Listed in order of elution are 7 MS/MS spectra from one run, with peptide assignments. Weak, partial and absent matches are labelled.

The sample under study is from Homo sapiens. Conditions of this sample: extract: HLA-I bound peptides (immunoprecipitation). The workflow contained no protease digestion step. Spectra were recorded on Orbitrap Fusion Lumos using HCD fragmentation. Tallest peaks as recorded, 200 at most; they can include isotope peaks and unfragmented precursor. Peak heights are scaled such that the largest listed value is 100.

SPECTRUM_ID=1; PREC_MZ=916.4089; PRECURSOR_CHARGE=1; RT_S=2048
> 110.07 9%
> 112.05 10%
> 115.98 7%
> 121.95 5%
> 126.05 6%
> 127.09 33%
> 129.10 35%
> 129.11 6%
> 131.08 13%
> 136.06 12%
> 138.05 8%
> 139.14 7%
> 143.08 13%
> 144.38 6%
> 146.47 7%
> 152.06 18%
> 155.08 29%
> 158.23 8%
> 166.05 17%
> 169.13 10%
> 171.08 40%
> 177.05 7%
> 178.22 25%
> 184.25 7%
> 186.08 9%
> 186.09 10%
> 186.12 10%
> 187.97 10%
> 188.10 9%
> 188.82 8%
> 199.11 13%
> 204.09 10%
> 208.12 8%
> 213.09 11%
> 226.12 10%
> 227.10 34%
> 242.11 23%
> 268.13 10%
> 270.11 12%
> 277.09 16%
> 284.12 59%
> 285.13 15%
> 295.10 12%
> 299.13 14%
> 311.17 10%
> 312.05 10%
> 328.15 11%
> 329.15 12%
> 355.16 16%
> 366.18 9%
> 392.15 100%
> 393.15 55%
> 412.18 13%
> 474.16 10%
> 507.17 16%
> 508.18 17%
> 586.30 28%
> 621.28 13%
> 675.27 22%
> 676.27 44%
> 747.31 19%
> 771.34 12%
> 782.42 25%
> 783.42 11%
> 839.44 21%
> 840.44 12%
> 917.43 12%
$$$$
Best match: VAAPADPEM(+15.99)
Probability: 90%
Runners-up: none found
Annotation: [(166.05, "y1"), (277.09, "y2-H2O"), (295.10, "y2"), (328.15, "y3-CH4SO"), (392.15, "y3"), (393.15, "y3 isotope"), (507.17, "y4"), (675.27, "y6")]

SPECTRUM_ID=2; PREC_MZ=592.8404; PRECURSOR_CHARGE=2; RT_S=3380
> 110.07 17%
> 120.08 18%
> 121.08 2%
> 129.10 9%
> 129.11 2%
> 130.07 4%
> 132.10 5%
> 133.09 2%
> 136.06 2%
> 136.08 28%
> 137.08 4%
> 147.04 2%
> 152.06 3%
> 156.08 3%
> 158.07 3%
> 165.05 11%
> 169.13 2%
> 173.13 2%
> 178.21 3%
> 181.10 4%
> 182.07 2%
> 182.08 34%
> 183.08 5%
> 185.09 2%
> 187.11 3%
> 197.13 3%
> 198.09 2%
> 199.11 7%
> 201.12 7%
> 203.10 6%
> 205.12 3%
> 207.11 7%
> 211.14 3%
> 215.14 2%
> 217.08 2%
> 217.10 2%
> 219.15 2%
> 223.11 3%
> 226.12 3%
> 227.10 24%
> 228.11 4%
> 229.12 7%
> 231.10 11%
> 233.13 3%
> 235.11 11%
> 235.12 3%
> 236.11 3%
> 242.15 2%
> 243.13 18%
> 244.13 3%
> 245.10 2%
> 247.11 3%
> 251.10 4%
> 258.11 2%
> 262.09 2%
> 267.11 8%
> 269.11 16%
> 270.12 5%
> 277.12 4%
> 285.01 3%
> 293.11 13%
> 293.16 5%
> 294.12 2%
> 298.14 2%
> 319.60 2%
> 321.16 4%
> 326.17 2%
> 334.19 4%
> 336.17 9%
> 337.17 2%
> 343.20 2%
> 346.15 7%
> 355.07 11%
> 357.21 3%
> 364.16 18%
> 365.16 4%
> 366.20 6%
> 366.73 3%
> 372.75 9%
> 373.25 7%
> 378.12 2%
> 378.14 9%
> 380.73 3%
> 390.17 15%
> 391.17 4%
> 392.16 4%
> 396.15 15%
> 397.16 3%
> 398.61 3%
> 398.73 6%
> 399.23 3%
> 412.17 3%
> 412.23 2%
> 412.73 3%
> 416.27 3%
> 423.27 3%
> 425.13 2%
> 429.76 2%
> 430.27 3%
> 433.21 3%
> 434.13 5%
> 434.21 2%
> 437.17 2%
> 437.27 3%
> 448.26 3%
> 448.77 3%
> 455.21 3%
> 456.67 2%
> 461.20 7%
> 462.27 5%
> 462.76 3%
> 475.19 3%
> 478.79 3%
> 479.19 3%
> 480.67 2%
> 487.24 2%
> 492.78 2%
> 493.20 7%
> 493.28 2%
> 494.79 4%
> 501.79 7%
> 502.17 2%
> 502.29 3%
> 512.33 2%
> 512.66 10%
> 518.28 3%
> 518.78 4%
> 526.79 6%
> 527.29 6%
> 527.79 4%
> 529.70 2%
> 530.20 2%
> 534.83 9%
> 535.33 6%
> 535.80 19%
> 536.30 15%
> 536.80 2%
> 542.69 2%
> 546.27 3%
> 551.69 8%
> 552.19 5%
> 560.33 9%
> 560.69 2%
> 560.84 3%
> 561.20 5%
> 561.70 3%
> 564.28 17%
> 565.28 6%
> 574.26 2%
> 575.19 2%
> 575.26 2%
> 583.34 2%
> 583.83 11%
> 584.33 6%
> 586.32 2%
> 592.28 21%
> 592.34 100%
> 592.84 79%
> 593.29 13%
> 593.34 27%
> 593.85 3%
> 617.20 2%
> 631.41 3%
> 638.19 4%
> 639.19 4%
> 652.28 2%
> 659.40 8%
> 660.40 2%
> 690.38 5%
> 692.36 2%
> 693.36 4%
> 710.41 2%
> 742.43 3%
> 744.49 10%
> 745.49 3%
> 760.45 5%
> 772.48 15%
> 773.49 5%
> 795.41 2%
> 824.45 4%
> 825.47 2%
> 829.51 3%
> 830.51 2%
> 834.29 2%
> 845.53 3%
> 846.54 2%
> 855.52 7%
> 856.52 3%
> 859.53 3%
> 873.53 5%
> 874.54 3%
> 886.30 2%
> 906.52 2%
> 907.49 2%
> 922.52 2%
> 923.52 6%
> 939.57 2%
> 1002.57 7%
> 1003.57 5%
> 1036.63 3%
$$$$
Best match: no confident match

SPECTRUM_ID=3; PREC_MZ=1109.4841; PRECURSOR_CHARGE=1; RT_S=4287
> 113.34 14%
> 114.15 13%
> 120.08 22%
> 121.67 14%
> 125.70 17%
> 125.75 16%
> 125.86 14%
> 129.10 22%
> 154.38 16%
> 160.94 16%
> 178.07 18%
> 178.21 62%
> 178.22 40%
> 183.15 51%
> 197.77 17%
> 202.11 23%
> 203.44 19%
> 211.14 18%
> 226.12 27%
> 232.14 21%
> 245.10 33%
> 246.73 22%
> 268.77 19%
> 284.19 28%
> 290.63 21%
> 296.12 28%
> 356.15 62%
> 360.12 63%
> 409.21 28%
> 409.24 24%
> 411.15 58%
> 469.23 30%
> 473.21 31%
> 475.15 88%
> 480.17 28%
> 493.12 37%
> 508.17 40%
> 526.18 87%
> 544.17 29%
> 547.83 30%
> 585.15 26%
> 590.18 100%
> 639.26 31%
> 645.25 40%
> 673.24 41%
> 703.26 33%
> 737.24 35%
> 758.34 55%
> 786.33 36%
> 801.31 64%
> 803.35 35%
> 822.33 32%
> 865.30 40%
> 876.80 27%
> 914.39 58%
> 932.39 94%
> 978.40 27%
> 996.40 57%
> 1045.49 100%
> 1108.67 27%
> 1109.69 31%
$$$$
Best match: IPM(+15.99)DDDFQL
Probability: 90%
Runners-up: none found
Annotation: [(120.08, "immonium F"), (183.15, "a2"), (211.14, "b2"), (409.21, "b4-CH4SO"), (473.21, "b4"), (639.26, "b6-CH4SO"), (703.26, "b6"), (786.33, "b7-CH4SO"), (914.39, "b8-CH4SO"), (978.40, "b8"), (996.40, "y8"), (1045.49, "p-CH4SO")]

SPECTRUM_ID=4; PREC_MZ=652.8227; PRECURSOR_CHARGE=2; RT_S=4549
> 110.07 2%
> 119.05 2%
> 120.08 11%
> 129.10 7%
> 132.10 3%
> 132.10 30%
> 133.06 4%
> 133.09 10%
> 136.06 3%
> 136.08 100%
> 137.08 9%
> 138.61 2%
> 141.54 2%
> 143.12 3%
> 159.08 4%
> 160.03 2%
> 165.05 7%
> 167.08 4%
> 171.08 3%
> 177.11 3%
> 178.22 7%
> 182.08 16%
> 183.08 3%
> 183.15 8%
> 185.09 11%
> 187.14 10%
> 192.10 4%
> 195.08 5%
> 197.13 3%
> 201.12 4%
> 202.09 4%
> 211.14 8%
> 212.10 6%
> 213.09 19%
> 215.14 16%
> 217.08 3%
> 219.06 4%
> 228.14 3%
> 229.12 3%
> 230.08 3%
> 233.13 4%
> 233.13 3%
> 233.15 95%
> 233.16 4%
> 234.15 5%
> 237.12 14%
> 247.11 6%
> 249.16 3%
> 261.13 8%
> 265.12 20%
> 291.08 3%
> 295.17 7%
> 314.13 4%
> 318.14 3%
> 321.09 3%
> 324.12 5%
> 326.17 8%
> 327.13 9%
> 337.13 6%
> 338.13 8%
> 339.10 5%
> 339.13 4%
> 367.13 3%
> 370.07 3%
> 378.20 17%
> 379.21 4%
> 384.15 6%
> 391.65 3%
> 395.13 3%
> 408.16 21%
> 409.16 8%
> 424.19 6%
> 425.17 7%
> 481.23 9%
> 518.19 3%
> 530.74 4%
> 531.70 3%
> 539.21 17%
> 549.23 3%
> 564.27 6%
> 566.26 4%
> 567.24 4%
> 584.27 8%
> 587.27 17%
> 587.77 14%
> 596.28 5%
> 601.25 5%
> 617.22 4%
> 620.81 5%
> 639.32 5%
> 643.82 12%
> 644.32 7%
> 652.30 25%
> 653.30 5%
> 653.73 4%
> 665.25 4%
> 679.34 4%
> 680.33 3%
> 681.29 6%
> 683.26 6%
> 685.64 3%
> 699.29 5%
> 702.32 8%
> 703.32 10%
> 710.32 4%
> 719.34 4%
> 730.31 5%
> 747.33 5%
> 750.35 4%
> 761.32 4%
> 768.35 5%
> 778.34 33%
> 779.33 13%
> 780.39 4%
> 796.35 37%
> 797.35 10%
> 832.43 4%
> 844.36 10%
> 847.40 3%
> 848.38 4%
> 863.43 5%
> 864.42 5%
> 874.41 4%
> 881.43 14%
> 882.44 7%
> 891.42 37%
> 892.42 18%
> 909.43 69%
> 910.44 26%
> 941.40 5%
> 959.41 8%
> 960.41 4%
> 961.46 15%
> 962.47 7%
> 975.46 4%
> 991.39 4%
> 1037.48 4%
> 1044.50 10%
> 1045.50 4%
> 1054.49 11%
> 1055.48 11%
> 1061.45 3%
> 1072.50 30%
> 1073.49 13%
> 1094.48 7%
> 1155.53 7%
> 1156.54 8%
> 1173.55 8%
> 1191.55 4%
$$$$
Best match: LPDPNDGSLYTL
Probability: 99%
Runners-up: none found
Annotation: [(132.10, "y1"), (136.08, "immonium Y"), (137.08, "immonium Y isotope"), (183.15, "a2"), (185.09, "int PD-CO"), (201.12, "int SL"), (211.14, "b2"), (212.10, "int PN"), (213.09, "int PD"), (215.14, "y2-H2O"), (233.15, "y2"), (234.15, "y2 isotope"), (237.12, "int YT-CO"), (247.11, "int YT-H2O"), (265.12, "int YT"), (326.17, "b3"), (327.13, "int DPN"), (378.20, "y3-H2O"), (379.21, "y3-H2O isotope"), (384.15, "int PNDG"), (424.19, "int PDPN"), (539.21, "int PDPND"), (584.27, "int PNDGSL"), (643.82, "p-H2O²⁺"), (644.32, "p-H2O²⁺ isotope"), (768.35, "a8"), (778.34, "b8-H2O"), (779.33, "b8-H2O isotope"), (796.35, "b8"), (797.35, "b8 isotope"), (881.43, "a9"), (882.44, "a9 isotope"), (891.42, "b9-H2O"), (892.42, "b9-H2O isotope"), (909.43, "b9"), (910.44, "b9 isotope"), (961.46, "y9-H2O"), (962.47, "y9-H2O isotope"), (1044.50, "a10"), (1045.50, "a10 isotope"), (1054.49, "b10-H2O"), (1072.50, "b10"), (1155.53, "b11-H2O"), (1156.54, "b11-H2O isotope"), (1173.55, "b11"), (1191.55, "y11")]

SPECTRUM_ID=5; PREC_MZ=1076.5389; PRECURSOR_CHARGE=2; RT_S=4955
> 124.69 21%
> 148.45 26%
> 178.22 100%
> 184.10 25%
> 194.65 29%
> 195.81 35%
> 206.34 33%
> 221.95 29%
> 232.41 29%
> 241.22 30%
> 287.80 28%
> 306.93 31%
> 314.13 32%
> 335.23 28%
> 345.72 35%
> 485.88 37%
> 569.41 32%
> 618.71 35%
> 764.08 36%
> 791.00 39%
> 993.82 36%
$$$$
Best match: unidentified

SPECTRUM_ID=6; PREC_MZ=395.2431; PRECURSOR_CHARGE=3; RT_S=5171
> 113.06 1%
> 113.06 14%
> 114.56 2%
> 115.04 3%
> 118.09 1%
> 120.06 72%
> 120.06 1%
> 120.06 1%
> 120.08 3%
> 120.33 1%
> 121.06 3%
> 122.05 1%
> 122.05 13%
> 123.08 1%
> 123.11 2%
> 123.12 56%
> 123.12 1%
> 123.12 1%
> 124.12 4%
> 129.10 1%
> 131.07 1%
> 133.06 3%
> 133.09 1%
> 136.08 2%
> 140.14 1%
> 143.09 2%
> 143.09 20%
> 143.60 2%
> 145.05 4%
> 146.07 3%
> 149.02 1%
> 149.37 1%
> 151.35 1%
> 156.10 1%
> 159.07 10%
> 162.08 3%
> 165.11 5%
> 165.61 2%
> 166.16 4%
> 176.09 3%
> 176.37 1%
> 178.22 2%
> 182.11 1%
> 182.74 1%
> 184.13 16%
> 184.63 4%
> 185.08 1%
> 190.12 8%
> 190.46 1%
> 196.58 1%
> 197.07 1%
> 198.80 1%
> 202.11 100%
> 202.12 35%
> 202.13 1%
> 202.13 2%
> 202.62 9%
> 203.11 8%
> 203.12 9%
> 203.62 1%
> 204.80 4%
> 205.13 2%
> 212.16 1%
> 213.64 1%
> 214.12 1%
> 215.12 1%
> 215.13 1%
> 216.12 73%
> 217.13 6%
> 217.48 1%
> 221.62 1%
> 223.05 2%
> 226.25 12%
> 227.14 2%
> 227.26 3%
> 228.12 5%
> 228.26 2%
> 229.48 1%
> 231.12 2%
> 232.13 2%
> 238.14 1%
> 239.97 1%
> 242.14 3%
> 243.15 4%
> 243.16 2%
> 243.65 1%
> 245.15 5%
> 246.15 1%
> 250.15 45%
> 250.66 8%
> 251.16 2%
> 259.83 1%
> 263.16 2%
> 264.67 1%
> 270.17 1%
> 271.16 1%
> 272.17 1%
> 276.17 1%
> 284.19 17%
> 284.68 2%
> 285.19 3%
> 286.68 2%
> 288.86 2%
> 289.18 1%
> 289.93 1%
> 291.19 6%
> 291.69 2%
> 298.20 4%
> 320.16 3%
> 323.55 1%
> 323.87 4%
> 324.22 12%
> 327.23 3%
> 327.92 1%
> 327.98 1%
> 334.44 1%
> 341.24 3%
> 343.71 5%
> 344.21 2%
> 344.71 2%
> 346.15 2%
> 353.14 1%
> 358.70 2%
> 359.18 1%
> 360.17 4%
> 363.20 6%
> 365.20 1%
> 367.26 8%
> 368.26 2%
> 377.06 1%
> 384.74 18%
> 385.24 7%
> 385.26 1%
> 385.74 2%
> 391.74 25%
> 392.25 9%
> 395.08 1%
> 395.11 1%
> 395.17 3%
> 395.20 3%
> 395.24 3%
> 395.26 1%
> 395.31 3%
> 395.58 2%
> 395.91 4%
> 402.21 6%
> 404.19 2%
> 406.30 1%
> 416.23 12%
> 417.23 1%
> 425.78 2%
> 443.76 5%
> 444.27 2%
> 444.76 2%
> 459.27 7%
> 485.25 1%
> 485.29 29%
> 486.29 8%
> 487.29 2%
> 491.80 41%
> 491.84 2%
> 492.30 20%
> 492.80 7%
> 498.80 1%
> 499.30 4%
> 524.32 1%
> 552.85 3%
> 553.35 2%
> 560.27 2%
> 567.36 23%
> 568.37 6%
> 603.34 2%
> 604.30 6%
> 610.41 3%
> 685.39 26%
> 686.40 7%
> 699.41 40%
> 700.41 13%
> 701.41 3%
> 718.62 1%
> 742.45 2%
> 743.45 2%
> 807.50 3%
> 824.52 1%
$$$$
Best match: none found

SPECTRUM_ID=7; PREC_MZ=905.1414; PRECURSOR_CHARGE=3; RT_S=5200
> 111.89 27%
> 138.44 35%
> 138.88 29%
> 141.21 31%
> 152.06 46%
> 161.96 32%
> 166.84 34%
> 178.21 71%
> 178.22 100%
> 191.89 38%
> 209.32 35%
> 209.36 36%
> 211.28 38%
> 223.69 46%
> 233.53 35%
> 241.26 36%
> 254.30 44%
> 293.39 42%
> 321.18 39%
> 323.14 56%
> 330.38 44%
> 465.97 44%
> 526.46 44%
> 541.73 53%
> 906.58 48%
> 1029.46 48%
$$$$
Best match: unidentified